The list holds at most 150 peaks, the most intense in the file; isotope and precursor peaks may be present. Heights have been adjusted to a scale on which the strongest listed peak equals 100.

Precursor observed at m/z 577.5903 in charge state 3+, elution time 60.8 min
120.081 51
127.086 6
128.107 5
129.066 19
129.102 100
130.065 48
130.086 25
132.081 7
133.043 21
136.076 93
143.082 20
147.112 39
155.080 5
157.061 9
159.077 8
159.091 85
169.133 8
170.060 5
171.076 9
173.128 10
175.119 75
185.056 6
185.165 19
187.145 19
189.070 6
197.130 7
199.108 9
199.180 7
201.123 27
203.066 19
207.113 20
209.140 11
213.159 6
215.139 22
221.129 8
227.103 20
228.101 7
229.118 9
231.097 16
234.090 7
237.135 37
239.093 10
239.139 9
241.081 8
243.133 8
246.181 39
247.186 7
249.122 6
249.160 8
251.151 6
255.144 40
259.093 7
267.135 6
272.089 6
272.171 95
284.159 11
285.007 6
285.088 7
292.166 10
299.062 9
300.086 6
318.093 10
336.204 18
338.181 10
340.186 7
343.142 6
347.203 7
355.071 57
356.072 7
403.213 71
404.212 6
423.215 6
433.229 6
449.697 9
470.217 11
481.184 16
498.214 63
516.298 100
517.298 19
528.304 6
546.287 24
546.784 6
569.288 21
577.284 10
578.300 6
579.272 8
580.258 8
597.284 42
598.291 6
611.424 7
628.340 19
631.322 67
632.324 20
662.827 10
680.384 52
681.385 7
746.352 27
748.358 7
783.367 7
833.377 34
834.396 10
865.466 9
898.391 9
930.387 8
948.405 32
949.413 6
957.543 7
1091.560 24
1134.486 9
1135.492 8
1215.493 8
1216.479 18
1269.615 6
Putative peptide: C(cam)TVHVWDSDDIMPR
Estimated probability: 0.99
Elemental formula: C73H111N21O24S2
Monoisotopic mass: 1729.7552 Da
Protein match: Glyoxylate reductase/hydroxypyruvate reductase (DPMN_168423, A0A9D4F1R7)
Organism: Dreissena polymorpha
Precursor neutral mass: 1729.749 Da
Annotation: 516.298 -> y(4) | 272.171 -> y(2) | 159.091 -> immonium W | 175.119 -> y(1) | 403.213 -> y(3) | 631.322 -> y(5) | 498.214 -> b(4) | 597.284 -> b(5) | 255.144 -> y(2)-NH3 | 833.377 -> y(7) | 948.405 -> y(8) | 746.352 -> y(6) | 569.288 -> a(5) | 133.043 -> a(1) | 632.324 -> y(5)+i | 517.298 -> y(4)+i | 336.204 -> int(VHV) | 470.217 -> a(4) | 338.181 -> int(TVH) | 318.093 -> int(DSD) | 898.391 -> b(7) | 1134.486 -> y(9) | 449.697 -> b(7)²⁺ | 930.387 -> y(8)-H2O | 1215.493 -> b(10) | 1135.492 -> y(9)+i | 579.272 -> b(5)-H2O | 783.367 -> b(6) | 234.090 -> a(2) | 404.212 -> y(3)+i | 343.142 -> b(3)-H2O | 598.291 -> b(5)+i | 949.413 -> y(8)+i | 423.215 -> int(HVW)

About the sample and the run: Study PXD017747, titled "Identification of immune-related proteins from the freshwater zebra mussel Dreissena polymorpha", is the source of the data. Organism: Dreissena polymorpha. Proteins were digested with trypsin. Spectra were acquired on Q Exactive HF.